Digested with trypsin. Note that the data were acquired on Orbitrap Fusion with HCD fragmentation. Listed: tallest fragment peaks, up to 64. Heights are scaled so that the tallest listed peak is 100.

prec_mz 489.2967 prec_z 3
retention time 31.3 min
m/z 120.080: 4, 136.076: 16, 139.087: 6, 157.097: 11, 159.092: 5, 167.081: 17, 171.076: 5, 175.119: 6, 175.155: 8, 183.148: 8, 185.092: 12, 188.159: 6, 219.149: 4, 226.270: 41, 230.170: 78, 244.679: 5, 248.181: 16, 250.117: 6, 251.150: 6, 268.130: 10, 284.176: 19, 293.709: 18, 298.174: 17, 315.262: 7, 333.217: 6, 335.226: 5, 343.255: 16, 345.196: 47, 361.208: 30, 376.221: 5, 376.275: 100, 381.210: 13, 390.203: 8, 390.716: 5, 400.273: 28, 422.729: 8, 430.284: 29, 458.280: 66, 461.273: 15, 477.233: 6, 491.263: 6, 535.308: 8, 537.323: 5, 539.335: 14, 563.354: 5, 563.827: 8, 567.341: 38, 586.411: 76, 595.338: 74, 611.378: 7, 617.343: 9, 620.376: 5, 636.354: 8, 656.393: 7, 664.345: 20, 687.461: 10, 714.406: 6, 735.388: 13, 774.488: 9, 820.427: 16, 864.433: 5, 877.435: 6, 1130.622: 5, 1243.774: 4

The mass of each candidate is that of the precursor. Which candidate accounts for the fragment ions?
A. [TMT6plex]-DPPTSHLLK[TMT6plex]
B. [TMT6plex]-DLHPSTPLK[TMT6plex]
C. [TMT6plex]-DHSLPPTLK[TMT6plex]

Answer: B ([TMT6plex]-DLHPSTPLK[TMT6plex]).

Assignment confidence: 99%
Matched peaks: 376.275: y1, 586.411: y3, 293.709: y3++, 687.461: y4, 774.488: y5, 345.196: b1, 458.280: b2, 595.338: b3, 298.174: b3++, 335.226: y4-H2O++, 381.210: b5-H2O++, 430.284: a2, 567.341: a3, 157.097: internal PS-CO, 167.081: internal PS-H2O, 185.092: internal PS, 251.150: internal LH, 230.170: tag ion